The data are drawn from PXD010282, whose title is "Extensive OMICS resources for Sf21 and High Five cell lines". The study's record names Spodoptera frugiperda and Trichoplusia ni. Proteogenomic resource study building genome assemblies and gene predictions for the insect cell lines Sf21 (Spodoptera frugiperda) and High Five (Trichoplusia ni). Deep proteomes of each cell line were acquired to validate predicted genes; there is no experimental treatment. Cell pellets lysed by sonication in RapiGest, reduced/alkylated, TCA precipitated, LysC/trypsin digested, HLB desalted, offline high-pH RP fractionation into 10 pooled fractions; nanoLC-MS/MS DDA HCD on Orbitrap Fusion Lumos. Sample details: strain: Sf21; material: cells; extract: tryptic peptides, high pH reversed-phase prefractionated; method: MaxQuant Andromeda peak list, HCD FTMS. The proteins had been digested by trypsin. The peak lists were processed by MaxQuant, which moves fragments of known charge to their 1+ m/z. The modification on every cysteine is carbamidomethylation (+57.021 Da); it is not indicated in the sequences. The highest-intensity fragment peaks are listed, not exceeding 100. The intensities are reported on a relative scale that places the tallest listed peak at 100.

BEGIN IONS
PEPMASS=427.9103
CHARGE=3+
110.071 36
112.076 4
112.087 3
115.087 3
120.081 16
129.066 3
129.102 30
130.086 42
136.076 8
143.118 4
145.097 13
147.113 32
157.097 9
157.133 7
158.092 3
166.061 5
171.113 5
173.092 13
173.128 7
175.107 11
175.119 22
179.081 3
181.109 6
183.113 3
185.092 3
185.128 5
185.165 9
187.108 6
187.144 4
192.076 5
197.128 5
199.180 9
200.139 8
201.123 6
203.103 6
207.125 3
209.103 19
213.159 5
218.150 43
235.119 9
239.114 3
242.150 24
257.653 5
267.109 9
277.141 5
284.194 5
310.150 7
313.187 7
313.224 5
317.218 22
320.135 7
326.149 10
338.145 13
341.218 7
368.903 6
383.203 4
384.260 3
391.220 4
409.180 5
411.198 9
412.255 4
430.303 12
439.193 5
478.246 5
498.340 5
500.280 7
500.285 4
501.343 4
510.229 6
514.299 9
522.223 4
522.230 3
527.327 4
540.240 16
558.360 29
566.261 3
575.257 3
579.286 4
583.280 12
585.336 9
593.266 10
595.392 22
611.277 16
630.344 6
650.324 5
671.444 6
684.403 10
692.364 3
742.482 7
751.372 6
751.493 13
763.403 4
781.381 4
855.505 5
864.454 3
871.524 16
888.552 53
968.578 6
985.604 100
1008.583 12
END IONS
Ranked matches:
1. TTAHEALGALVAK [99%]
Mods: none
Precursor error: +0.2 ppm
Neutral mass: 1280.709 Da
Stretches of unproven order: none
Marked peaks: 218.150 y2 | 130.086 y1-NH3 | 110.071 imm H | 147.113 y1 | 129.102 y1-H2O | 558.360 y6 | 242.150 internal-ALG | 317.218 y3 | 540.240 b5 | 611.277 b6 | 871.524 y9 | 338.145 internal-AHE | 430.303 y4 | 583.280 a6 | 1008.583 y10 | 175.107 a2 | 593.266 b6-H2O | 411.198 b4 | 200.139 y2-H2O | 341.218 internal-GALV | 742.482 y8 | 320.135 internal-AHE-H2O | 310.150 internal-TAH | 313.187 internal-ALGA | 203.103 b2 | 671.444 y7 | 201.123 y2-NH3 | 409.180 internal-AHEA | 439.193 internal-TAHE | 284.194 internal-ALV | 781.381 b8 | 501.343 y5 | 383.203 a4 | 522.230 b5-H2O | 185.092 b2-H2O